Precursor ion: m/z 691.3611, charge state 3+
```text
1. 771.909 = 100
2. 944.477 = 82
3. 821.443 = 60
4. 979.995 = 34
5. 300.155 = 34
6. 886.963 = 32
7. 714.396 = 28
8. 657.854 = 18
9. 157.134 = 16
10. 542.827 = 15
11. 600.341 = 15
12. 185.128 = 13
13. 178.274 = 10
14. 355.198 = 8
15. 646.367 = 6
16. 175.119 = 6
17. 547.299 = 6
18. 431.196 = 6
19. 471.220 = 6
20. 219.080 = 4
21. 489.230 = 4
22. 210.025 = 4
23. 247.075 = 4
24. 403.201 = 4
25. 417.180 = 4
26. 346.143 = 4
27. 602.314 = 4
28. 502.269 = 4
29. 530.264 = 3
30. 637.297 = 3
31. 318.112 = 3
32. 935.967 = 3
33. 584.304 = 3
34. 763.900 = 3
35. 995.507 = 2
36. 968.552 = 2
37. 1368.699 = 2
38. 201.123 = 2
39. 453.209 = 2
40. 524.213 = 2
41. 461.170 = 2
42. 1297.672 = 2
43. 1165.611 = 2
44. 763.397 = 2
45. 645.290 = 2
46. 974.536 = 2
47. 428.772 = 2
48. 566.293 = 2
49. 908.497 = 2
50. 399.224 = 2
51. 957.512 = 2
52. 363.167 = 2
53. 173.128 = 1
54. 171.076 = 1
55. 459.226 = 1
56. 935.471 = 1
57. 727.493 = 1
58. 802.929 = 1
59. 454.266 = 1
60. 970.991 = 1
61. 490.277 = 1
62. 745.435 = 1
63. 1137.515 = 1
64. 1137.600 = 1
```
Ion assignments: y1 +R at 175.119; y6 at 727.493; y7^2+ +E at 428.772; y9^2+ +VE at 542.827; y10^2+ +D at 600.341; y11^2+ +D at 657.854; y12^2+ +I at 714.396; y13^2+ +D at 771.909; y14^2+ +V at 821.443; y15^2+ +M at 886.963; y16^2+ +D at 944.477; y17^2+ +A at 979.995; b2 +LA at 185.128; b3 +D at 300.155; b4 +M at 431.196; b5 +V at 530.264; b6 +D at 645.290; y8-NH3 at 968.552; y11-NH3 at 1297.672; y13-NH3^2+ at 763.397; y16-H2O^2+ at 935.471; y16-NH3^2+ at 935.967; y17-H2O^2+ at 970.991; a2 at 157.134; a4 at 403.201; a5 at 502.269; int DM-CO at 219.080; int DM at 247.075; int ADM at 318.112; int DMV at 346.143; int ADMV at 417.180; int MVDI at 459.226; int DMVD at 461.170; y13-NH3^2+ 13C at 763.900
Likeliest peptide: LADMVDIDDVEEALRLVR 99%
Mods: none; Molecular formula: C88H150N24O31S; Mass error: -0.2 ppm; Intensity explained: 85%; Cleavages seen: 12 of 17; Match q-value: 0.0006; From protein: DNA replication licensing factor MCM7 (MCM7, P38132); Observed mass: 2071.061 Da

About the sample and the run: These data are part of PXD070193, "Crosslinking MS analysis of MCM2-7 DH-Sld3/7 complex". The specimen is from Saccharomyces cerevisiae. Experimental condition: run type: fraction series; material: purified MCM2-7 double hexamer-Sld3/Sld7 protein complex; treatment: BS3 crosslinking; dose: 5 mM BS3; extract: tryptic peptides, size exclusion enriched crosslinked peptides; fraction: SEC fraction 8. The peptides result from digestion with trypsin. Measured on Orbitrap Fusion Lumos.